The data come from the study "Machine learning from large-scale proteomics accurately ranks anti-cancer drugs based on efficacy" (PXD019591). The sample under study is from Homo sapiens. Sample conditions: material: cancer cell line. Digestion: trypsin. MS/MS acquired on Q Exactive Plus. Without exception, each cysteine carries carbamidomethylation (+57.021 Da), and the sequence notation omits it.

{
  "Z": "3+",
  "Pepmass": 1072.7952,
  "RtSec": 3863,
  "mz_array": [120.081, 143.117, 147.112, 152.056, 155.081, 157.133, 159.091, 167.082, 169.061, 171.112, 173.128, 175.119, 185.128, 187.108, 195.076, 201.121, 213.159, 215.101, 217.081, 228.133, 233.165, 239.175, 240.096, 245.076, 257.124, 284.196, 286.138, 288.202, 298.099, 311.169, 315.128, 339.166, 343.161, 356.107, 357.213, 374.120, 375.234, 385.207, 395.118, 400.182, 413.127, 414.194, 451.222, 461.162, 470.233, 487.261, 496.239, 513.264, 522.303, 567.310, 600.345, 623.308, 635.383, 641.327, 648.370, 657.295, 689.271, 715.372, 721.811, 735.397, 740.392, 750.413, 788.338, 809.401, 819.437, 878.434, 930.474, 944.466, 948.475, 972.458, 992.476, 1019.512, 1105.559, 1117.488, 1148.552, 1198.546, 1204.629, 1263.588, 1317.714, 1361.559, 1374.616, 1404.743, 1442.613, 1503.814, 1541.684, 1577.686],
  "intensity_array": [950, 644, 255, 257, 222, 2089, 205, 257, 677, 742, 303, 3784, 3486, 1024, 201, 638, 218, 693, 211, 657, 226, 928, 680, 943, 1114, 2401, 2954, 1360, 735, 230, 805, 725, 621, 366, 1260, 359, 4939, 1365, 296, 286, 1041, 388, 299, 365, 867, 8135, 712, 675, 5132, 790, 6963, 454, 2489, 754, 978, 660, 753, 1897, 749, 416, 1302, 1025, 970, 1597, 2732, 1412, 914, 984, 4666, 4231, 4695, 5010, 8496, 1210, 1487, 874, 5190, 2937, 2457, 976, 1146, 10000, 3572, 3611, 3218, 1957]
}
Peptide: ALVLDCHYPEDEVGQEDEAES(ph)DIFSIR
Estimated confidence: 0.99
Modified residues: phosphorylation on S21
Precursor mass error: -0.1 ppm
Matched intensity: 45%
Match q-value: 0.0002
Protein's organism: Homo sapiens
Order not shown by the fragments: A1-L2, L4-H7, P9-E10, G14-E16, D17-E18, A19-S21
Interpreted peaks: 120.081 -> Imm-F, 157.133 -> a2, 175.119 -> y1, 185.128 -> b2, 213.159 -> LV internal, 217.081 -> ED-CO internal, 245.076 -> ED internal, 284.196 -> b3, 286.138 -> EVG internal, 288.202 -> y2, 315.128 -> GQE internal, 356.107 -> EDE-H2O internal, 374.120 -> EDE internal, 375.234 -> y3, 461.162 -> CHY internal, 522.303 -> y4, 635.383 -> y5, 657.295 -> b11^2+, 721.811 -> b12^2+, 750.413 -> y6, 809.401 -> b7, 819.437 -> y7-H3PO4, 944.466 -> a8, 948.475 -> y8-H3PO4, 972.458 -> b8, 1019.512 -> y9-H3PO4, 1117.488 -> y9, 1148.552 -> y10-H3PO4, 1198.546 -> b10, 1263.588 -> y11-H3PO4, 1361.559 -> y11, 1442.613 -> b12, 1541.684 -> b13